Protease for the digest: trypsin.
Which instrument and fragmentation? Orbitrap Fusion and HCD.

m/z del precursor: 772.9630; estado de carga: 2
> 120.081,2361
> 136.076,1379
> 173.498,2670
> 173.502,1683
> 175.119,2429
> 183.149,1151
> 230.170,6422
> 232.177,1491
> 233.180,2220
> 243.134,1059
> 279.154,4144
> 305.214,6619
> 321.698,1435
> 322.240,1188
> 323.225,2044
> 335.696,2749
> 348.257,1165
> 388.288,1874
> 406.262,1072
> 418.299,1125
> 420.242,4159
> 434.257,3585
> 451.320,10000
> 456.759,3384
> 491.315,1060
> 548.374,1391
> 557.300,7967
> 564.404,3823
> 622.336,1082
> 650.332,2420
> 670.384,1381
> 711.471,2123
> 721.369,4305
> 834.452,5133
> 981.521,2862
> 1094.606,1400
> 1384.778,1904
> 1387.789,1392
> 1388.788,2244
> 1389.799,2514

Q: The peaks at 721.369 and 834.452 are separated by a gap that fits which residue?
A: Taking the difference yields 113.083, in agreement with leucine or isoleucine (L/I), residue mass 113.084.

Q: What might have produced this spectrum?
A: [TMTpro]-ESEALFLK[TMTpro] (firm)

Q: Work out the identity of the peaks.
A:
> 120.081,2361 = imm(F)
> 136.076,1379 = ?
> 173.498,2670 = ?
> 173.502,1683 = ?
> 175.119,2429 = ?
> 183.149,1151 = ?
> 230.170,6422 = ?
> 232.177,1491 = ?
> 233.180,2220 = ?
> 243.134,1059 = ?
> 279.154,4144 = ?
> 305.214,6619 = intact tag
> 321.698,1435 = ?
> 322.240,1188 = ?
> 323.225,2044 = ?
> 335.696,2749 = ?
> 348.257,1165 = ?
> 388.288,1874 = ?
> 406.262,1072 = a1
> 418.299,1125 = ?
> 420.242,4159 = ?
> 434.257,3585 = b1
> 451.320,10000 = y1
> 456.759,3384 = ?
> 491.315,1060 = ?
> 548.374,1391 = ?
> 557.300,7967 = ?
> 564.404,3823 = y2
> 622.336,1082 = a3
> 650.332,2420 = b3
> 670.384,1381 = ?
> 711.471,2123 = y3
> 721.369,4305 = b4
> 834.452,5133 = b5
> 981.521,2862 = b6
> 1094.606,1400 = b7
> 1384.778,1904 = ?
> 1387.789,1392 = ?
> 1388.788,2244 = ?
> 1389.799,2514 = ?